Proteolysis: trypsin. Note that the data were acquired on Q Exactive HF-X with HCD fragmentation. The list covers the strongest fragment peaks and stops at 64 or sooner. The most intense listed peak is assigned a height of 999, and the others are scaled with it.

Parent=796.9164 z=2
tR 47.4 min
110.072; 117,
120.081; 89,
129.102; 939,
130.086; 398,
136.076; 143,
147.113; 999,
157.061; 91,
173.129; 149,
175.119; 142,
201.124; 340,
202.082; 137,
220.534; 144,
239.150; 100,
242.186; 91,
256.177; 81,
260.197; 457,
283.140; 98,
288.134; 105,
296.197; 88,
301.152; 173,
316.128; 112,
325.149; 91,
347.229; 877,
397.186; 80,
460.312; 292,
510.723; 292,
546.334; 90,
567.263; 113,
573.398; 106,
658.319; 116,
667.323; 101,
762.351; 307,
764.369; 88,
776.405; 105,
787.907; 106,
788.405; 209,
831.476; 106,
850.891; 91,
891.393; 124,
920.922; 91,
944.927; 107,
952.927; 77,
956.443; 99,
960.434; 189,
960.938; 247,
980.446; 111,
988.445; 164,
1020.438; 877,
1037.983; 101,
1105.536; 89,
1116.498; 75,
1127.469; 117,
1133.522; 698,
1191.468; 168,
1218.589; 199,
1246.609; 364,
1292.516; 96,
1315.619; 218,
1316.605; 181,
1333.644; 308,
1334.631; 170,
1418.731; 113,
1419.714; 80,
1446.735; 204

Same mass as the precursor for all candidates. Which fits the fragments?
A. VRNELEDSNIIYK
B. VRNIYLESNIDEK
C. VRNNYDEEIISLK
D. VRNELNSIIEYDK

Option C. Counting the matched b and y ions gives 3 for A, 3 for B, 17 for C and 4 for D.

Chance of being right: 99%
Annotation: 129.102 y1-H2O; 130.086 y1-NH3; 136.076 imm. Y; 147.113 y1; 173.129 int. IS-CO; 201.124 int. IS; 239.150 b2-NH3; 242.186 y2-H2O; 256.177 b2; 260.197 y2; 347.229 y3; 460.312 y4; 510.723 b8²⁺; 567.263 b9²⁺; 573.398 y5; 658.319 b11-H2O²⁺; 667.323 b11²⁺; 762.351 b6; 787.907 p-H2O²⁺; 788.405 p-NH3²⁺; 831.476 y7; 891.393 b7; 1020.438 b8; 1116.498 b9-NH3; 1133.522 b9; 1246.609 b10; 1315.619 b11-H2O; 1316.605 b11-NH3; 1333.644 b11; 1418.731 a12; 1446.735 b12